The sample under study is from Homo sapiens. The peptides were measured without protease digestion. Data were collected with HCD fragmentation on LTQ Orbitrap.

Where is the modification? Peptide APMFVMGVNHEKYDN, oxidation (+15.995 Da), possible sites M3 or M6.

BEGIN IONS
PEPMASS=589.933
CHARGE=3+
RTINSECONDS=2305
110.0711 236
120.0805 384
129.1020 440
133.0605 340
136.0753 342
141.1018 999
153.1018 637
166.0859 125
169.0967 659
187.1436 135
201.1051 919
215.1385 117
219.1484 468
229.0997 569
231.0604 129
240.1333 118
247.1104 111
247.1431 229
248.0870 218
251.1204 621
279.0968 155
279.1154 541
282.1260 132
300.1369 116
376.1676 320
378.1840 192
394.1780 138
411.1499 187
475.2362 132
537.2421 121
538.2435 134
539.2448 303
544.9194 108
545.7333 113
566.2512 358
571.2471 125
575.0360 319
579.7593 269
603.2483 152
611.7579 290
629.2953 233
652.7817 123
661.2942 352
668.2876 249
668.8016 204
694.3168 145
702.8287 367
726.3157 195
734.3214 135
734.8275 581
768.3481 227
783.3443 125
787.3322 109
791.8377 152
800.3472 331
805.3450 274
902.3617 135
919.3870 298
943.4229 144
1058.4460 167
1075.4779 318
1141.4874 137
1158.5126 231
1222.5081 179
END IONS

The site is M6: APMFVM(+15.99)GVNHEKYDN. A fit to y10^2 at 611.7579, y11^2 at 661.2942 and y12^2 at 734.8275 is obtained with M6 and not with M3.

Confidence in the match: 99%
Peaks accounted for: 110.0711: immonium H; 120.0805: immonium F; 133.0605: y1; 136.0753: immonium Y; 141.1018: a2; 169.0967: b2; 201.1051: int. PM-CO; 219.1484: int. FV-CO; 229.0997: int. PM; 231.0604: y2-NH3; 247.1104: int. VM(+15.99); 247.1431: int. FV; 248.0870: y2; 251.1204: int. MF-CO; 279.0968: int. YD; 279.1154: int. MF; 282.1260: b3-H2O; 300.1369: b3; 376.1676: int. PMF; 378.1840: int. MFV; 394.1780: int. FVM(+15.99); 411.1499: y3; 475.2362: int. PMFV; 538.2435: y9^2; 539.2448: y4; 566.2512: y14^3; 579.7593: y10-CH4SO^2; 603.2483: y10-NH3^2; 611.7579: y10^2; 629.2953: y11-CH4SO^2; 652.7817: y11-NH3^2; 661.2942: y11^2; 668.2876: y5; 702.8287: y12-CH4SO^2; 726.3157: y12-NH3^2; 734.8275: y12^2; 768.3481: y13-CH4SO^2; 787.3322: y6-H2O; 791.8377: y13-NH3^2; 800.3472: y13^2; 805.3450: y6; 902.3617: y7-NH3; 919.3870: y7; 1058.4460: y9-NH3; 1075.4779: y9; 1158.5126: y10-CH4SO; 1222.5081: y10